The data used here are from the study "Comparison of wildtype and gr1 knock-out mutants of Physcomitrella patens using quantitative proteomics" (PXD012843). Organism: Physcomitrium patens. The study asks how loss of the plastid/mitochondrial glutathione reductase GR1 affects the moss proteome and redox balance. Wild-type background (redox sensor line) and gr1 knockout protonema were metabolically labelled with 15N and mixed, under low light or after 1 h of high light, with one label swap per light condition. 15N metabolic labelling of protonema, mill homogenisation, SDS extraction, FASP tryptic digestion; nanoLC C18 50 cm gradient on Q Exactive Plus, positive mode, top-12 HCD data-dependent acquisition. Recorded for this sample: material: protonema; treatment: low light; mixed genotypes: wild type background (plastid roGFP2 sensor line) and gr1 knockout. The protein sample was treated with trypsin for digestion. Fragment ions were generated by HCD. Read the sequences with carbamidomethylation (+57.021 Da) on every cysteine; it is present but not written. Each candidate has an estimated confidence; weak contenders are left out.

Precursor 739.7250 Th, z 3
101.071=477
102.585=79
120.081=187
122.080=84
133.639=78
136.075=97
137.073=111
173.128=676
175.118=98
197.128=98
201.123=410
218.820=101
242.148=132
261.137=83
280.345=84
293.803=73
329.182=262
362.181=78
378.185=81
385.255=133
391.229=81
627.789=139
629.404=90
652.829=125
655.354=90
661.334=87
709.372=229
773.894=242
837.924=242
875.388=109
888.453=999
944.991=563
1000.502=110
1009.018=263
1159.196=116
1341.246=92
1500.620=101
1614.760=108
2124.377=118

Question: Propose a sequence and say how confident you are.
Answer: SLQLTQELEATMETTRPIR
Confidence: 99%

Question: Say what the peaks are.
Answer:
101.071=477 imm(Q)
102.585=79 ?
120.081=187 ?
122.080=84 ?
133.639=78 ?
136.075=97 ?
137.073=111 ?
173.128=676 a2
175.118=98 y1
197.128=98 ?
201.123=410 b2
218.820=101 ?
242.148=132 LQ internal
261.137=83 ?
280.345=84 ?
293.803=73 ?
329.182=262 b3
362.181=78 ?
378.185=81 ?
385.255=133 y3
391.229=81 ?
627.789=139 ?
629.404=90 ?
652.829=125 y11^2
655.354=90 ?
661.334=87 ?
709.372=229 y12^2
773.894=242 y13^2
837.924=242 y14^2
875.388=109 ?
888.453=999 y15^2
944.991=563 y16^2
1000.502=110 y17-17^2
1009.018=263 y17^2
1159.196=116 ?
1341.246=92 ?
1500.620=101 ?
1614.760=108 ?
2124.377=118 ?